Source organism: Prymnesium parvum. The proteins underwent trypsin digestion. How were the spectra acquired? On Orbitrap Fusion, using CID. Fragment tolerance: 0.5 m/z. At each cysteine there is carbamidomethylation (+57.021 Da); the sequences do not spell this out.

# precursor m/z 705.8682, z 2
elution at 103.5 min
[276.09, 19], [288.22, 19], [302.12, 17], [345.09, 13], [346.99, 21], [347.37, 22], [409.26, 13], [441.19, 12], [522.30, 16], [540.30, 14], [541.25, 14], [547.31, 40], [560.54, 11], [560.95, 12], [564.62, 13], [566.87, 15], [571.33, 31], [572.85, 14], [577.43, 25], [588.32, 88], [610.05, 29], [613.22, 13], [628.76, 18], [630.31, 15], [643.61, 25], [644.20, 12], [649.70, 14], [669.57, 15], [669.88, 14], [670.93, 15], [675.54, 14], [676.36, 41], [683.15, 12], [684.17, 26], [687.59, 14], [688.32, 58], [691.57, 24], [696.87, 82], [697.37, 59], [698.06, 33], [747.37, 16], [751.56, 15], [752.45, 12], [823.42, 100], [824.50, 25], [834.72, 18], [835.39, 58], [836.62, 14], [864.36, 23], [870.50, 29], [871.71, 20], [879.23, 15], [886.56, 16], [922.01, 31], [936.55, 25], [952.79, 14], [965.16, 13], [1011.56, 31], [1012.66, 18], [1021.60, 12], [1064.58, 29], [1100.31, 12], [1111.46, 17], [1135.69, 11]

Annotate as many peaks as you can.
276.09: y2
547.31: y5
571.33: b5-NH3
588.32: b5
676.36: y6
696.87: precursor-H2O²⁺
823.42: y7
824.50: y7 13C
864.36: b7
936.55: y8
1064.58: y9 or b9
1135.69: b10

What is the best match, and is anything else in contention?
1) AFQQIFESIATR (confidence 0.99)

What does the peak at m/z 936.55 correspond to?
m/z 936.55 is labelled y8, which refers to the last 8 residues (IFESIATR), charge 1+.

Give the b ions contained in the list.
b5, b7 and b10.